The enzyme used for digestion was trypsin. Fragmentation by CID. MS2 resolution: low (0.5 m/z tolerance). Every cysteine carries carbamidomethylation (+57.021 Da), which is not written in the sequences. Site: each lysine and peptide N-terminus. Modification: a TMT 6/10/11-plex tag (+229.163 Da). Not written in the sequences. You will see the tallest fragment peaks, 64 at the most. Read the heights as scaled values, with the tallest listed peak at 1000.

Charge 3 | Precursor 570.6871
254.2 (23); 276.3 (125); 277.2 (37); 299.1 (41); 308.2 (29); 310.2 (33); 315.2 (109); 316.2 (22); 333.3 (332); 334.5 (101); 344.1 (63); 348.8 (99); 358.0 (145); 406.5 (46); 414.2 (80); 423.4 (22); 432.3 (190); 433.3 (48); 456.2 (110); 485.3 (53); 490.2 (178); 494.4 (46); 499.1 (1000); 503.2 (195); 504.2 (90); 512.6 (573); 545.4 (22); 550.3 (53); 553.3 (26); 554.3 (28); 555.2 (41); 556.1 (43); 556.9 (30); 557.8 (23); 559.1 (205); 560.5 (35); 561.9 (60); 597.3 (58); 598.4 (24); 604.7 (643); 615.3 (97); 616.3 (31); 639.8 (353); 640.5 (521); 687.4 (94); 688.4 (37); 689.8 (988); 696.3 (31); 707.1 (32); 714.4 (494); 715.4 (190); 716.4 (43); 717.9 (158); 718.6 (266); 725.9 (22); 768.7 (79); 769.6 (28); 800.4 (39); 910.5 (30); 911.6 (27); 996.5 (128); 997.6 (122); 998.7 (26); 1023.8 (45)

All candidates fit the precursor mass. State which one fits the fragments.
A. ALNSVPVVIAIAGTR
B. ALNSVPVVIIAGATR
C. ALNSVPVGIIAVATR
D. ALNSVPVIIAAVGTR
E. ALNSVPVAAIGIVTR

D, i.e. ALNSVPVIIAAVGTR.

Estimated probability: 99%
Fragment annotation:
276.3 y2+
333.3 y3+
432.3 y4+
503.2 y5+
687.4 y7+
344.1 y7++
800.4 y8+
996.5 y10+
499.1 y10++
615.3 b4+
714.4 b5+
910.5 b7+
456.2 b7++
512.6 b8++
604.7 b10++
639.8 b11++
689.8 b12++
717.9 b13++
315.2 y3-H2O+
485.3 y5-H2O+
597.3 b4-H2O+
414.2 b2+ or y4-H2O+
433.3 y4+ 13C
616.3 b4+ 13C
688.4 y7+ 13C
715.4 b5+ 13C